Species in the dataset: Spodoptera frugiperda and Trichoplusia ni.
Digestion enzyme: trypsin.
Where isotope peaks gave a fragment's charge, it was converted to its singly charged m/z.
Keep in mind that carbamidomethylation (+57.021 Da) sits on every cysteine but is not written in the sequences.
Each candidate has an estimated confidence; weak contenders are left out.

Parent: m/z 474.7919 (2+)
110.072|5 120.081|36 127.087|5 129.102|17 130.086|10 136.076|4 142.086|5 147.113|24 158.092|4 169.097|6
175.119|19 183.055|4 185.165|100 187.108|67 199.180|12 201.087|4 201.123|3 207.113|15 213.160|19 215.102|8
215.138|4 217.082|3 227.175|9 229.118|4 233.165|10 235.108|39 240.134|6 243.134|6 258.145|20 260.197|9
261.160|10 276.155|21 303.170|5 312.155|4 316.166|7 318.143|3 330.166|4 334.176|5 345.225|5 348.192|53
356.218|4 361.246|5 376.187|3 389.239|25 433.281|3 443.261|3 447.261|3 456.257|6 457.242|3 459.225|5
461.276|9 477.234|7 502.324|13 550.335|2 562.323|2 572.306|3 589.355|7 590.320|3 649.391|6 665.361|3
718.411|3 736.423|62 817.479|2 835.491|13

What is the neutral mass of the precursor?
Evaluating 2 × (m/z − 1.00728) gives 947.569 Da.

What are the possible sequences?
IVSFLLEK (almost certain)

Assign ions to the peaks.
147.113 -> y1 | 276.155 -> y2 | 389.239 -> y3 | 502.324 -> y4 | 649.391 -> y5 | 736.423 -> y6 | 835.491 -> y7 | 213.160 -> b2 | 447.261 -> b4 | 129.102 -> y1-H2O | 130.086 -> y1-NH3 | 258.145 -> y2-H2O | 718.411 -> y6-H2O | 817.479 -> y7-H2O | 185.165 -> a2 | 169.097 -> internal VS-H2O | 187.108 -> internal VS | 199.180 -> internal LL-CO | 207.113 -> internal SF-CO | 215.138 -> internal LE-CO | 227.175 -> internal LL | 233.165 -> internal FL-CO | 235.108 -> internal SF | 243.134 -> internal LE | 261.160 -> internal FL | 316.166 -> internal VSF-H2O | 334.176 -> internal VSF | 348.192 -> internal SFL | 356.218 -> internal LLE | 461.276 -> internal SFLL | 120.081 -> imm. F

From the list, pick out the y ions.
y1, y2, y3, y4, y5, y6 and y7.

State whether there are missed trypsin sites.
No.

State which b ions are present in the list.
b2 and b4.